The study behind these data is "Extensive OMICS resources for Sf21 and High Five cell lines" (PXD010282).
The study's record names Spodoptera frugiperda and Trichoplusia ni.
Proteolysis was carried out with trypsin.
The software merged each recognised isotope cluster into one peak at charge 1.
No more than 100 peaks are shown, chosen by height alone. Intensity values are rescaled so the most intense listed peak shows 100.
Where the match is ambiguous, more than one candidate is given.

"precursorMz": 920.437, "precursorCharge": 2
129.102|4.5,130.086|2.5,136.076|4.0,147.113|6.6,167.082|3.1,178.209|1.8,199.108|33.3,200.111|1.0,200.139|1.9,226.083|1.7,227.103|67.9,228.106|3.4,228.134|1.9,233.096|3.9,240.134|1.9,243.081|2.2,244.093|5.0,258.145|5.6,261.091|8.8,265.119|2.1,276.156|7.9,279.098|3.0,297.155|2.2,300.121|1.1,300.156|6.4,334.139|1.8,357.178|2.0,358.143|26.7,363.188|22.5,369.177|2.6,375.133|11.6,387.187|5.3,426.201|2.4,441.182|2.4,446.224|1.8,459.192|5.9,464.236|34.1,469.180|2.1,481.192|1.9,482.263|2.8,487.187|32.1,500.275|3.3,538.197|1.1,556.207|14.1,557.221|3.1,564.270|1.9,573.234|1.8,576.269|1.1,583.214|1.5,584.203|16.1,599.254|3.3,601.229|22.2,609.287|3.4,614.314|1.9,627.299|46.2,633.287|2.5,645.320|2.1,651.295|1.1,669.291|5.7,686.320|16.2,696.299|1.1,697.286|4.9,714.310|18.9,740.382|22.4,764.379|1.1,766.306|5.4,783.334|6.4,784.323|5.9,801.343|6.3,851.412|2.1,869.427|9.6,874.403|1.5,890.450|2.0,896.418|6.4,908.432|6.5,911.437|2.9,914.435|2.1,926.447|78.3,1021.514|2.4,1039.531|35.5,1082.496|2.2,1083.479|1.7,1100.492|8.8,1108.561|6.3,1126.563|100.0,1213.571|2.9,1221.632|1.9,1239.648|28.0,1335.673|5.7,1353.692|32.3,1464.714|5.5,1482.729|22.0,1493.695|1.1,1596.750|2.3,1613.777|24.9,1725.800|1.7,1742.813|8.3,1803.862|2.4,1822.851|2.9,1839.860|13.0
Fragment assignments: 147.113 (y1 +K), 276.156 (y2 +E), 363.188 (y3 +S), 464.236 (y4 +T), 627.299 (y5 +Y), 740.382 (y6 +I), 869.427 (y7 +E), 926.447 (y8 +G), 1039.531 (y9 +I), 1126.563 (y10 +S), 1239.648 (y11 +L), 1353.692 (y12 +N), 1482.729 (y13 +E), 1613.777 (y14 +M), 1742.813 (y15 +E), 227.103 (b2 +PE), 358.143 (b3 +M), 487.187 (b4 +E), 601.229 (b5 +N), 714.310 (b6 +L), 801.343 (b7 +S), 914.435 (b8 +I), 1100.492 (b10 +GE), 1213.571 (b11 +I), 129.102 (y1-H2O), 130.086 (y1-NH3), 258.145 (y2-H2O), 446.224 (y4-H2O), 609.287 (y5-H2O), 851.412 (y7-H2O), 908.432 (y8-H2O), 1021.514 (y9-H2O), 1108.561 (y10-H2O), 1221.632 (y11-H2O), 1335.673 (y12-H2O), 1464.714 (y13-H2O), 1596.750 (y14-NH3), 1725.800 (y15-NH3), 469.180 (b4-H2O), 583.214 (b5-H2O), 584.203 (b5-NH3), 696.299 (b6-H2O), 697.286 (b6-NH3), 783.334 (b7-H2O), 784.323 (b7-NH3), 896.418 (b8-H2O), 199.108 (a2), 459.192 (a4), 573.234 (a5), 686.320 (a6), 911.437 (precursor-H2O(2+)), 1839.860 (precursor), 200.139 (int NL-CO), 226.083 (int EN-H2O), 228.134 (int NL), 233.096 (int EM-CO), 243.081 (int EM-H2O), 244.093 (int EN), 261.091 (int EM), 265.119 (int YT), 300.156 (int IGE), 357.178 (int ENL), 375.133 (int MEN), 387.187 (int SIGE), 481.192 (int YTSE), 136.076 (Imm-Y), 200.111 (a2+i), 228.106 (b2+i)
Top candidate: PEMENLSIGEIYTSEK
Probability correct: 99%
Competing matches: nothing close
Molecular formula: C79H126N18O30S | Calculated monoisotopic mass: 1838.8608 Da | Explained intensity: 91% | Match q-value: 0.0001 | Protein match: Asparagine--tRNA ligase, cytoplasmic (LOC113503013, A0A7E5WIQ6) | Position in protein: 2-17 | Measured neutral mass: 1838.859 Da | Order taken from the database: none